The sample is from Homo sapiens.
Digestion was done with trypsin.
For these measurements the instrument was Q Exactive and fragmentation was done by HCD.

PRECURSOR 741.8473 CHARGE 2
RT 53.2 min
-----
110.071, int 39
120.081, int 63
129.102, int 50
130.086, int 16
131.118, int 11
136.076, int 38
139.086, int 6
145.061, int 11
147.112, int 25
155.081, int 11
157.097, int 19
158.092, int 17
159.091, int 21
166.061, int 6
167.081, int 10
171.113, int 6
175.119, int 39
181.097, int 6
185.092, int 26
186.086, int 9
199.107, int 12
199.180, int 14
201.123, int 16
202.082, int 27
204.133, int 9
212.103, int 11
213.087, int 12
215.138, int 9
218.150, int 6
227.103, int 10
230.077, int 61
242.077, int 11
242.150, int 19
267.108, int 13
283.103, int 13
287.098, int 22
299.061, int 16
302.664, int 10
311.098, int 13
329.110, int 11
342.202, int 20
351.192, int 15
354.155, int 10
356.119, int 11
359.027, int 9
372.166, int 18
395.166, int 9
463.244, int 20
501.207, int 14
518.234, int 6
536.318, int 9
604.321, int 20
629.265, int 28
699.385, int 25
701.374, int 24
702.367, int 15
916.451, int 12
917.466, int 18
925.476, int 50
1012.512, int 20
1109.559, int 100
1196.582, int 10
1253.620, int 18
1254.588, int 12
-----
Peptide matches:
  (cam)-GDGSPSPEYTLFR, 70%
  other, 30%
Measured neutral mass: 1481.680 Da
Ions assigned:
-----
110.071, int 39 none
120.081, int 63 immonium F
129.102, int 50 none
130.086, int 16 none
131.118, int 11 none
136.076, int 38 immonium Y
139.086, int 6 none
145.061, int 11 internal GS
147.112, int 25 none
155.081, int 11 none
157.097, int 19 internal SP-CO
158.092, int 17 y1-NH3
159.091, int 21 none
166.061, int 6 none
167.081, int 10 internal SP-H2O
171.113, int 6 none
175.119, int 39 y1
181.097, int 6 none
185.092, int 26 internal SP
186.086, int 9 none
199.107, int 12 internal PE-CO
199.180, int 14 none
201.123, int 16 none
202.082, int 27 a2
204.133, int 9 none
212.103, int 11 none
213.087, int 12 none
215.138, int 9 internal TL
218.150, int 6 none
227.103, int 10 internal PE
230.077, int 61 b2
242.077, int 11 none
242.150, int 19 none
267.108, int 13 none
283.103, int 13 none
287.098, int 22 b3
299.061, int 16 none
302.664, int 10 none
311.098, int 13 none
329.110, int 11 none
342.202, int 20 none
351.192, int 15 none
354.155, int 10 none
356.119, int 11 b4-H2O
359.027, int 9 none
372.166, int 18 none
395.166, int 9 none
463.244, int 20 y7++
501.207, int 14 none
518.234, int 6 none
536.318, int 9 y4
604.321, int 20 none
629.265, int 28 none
699.385, int 25 y5
701.374, int 24 none
702.367, int 15 none
916.451, int 12 none
917.466, int 18 none
925.476, int 50 y7
1012.512, int 20 y8
1109.559, int 100 y9
1196.582, int 10 y10
1253.620, int 18 y11
1254.588, int 12 none
-----